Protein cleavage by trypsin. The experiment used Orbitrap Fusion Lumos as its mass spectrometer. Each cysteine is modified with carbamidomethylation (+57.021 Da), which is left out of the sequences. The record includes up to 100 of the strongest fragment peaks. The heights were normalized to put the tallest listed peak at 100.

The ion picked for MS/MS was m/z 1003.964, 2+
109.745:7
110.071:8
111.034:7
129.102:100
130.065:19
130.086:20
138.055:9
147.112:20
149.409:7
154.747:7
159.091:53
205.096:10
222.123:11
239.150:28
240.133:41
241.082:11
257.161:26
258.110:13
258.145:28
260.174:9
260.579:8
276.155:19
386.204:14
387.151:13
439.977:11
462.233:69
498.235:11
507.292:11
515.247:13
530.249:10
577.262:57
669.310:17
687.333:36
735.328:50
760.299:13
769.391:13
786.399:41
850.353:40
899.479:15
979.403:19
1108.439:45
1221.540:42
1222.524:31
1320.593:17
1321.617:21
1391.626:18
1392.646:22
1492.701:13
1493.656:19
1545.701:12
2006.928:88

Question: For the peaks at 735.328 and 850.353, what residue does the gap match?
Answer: The interval measures 115.025 and matches aspartate (D), residue mass 115.027.

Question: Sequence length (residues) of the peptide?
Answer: 17 residues long.

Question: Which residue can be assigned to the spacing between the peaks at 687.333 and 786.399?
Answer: The gap equals 99.066 and corresponds to valine (V), which has a residue mass of 99.068.

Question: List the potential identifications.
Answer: KQEETAVLEEDSADWEK
Conf.: confident, 99%

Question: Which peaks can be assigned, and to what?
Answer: 129.10 (y(1)-H2O); 130.09 (y(1)-NH3); 147.11 (y(1)); 159.09 (W immonium); 239.15 (b(2)-H2O); 240.13 (b(2)-NH3); 257.16 (b(2)); 258.11 (int. QE); 258.15 (y(2)-H2O); 276.16 (y(2)); 386.20 (b(3)); 387.15 (int. QEE); 462.23 (y(3)); 515.25 (b(4)); 577.26 (y(4)); 669.31 (b(6)-H2O); 687.33 (b(6)); 735.33 (y(6)); 786.40 (b(7)); 850.35 (y(7)); 899.48 (b(8)); 979.40 (y(8)); 1108.44 (y(9)); 1221.54 (y(10)); 1320.59 (y(11)); 1391.63 (y(12)); 1492.70 (y(13)); 1545.70 (b(14)); 2006.93 (prec)

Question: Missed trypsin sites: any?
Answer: Yes, 1: after K1.

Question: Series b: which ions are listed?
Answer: b2, b3, b4, b6, b7, b8 and b14.